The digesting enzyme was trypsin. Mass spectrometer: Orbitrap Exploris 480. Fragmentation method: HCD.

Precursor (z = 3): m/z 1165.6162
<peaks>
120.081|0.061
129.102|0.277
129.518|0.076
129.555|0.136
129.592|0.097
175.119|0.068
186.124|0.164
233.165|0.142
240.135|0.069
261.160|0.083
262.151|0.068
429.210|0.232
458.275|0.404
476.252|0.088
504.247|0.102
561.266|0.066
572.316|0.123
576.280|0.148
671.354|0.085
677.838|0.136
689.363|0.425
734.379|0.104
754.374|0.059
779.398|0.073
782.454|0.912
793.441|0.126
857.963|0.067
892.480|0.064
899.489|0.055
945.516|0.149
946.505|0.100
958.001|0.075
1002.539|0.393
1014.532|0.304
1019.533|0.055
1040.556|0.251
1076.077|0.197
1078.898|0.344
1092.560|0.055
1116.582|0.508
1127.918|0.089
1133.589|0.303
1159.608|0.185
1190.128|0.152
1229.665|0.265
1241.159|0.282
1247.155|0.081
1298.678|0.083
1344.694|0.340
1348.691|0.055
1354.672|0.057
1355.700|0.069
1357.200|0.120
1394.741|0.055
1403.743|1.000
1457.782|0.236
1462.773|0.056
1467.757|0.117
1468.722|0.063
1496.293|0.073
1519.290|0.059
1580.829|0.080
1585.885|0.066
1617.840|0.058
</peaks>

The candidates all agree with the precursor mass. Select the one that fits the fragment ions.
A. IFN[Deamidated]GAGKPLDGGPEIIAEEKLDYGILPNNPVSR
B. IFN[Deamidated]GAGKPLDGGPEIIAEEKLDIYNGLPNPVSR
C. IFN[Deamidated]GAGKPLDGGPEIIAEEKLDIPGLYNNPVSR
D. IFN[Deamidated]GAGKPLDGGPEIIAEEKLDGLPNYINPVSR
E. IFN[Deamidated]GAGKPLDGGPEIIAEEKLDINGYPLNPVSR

E

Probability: 0.95
Ion assignments:
120.08: imm. F
175.12: y1+
186.12: internal-GK
233.17: a2+
261.16: b2+
262.15: y2+
458.28: y4+
476.25: a5+
504.25: b5+
561.27: b6+
572.32: y5+
671.35: b7-H2O+
677.84: b14++
689.36: b7+
734.38: b15++
782.45: y7+
793.44: y14++
857.96: y15++
945.52: y8+
958.00: y17++
1002.54: y9+
1014.53: b10+
1019.53: b20++
1040.56: y30+++
1076.08: b21++
1078.90: y31+++
1116.58: y10+
1127.92: y32+++
1133.59: b22++
1159.61: precursor-H2O+++
1190.13: b23++
1229.67: y11+
1241.16: y23++
1247.16: b24++
1298.68: y24++
1344.69: y12+
1348.69: b26-NH3++
1354.67: b14+
1357.20: b26++
1394.74: y26-H2O++
1403.74: y26++
1457.78: y13+
1467.76: b15+
1496.29: y28++
1519.29: b29++
1580.83: b16+
1585.89: y14+
1617.84: y31++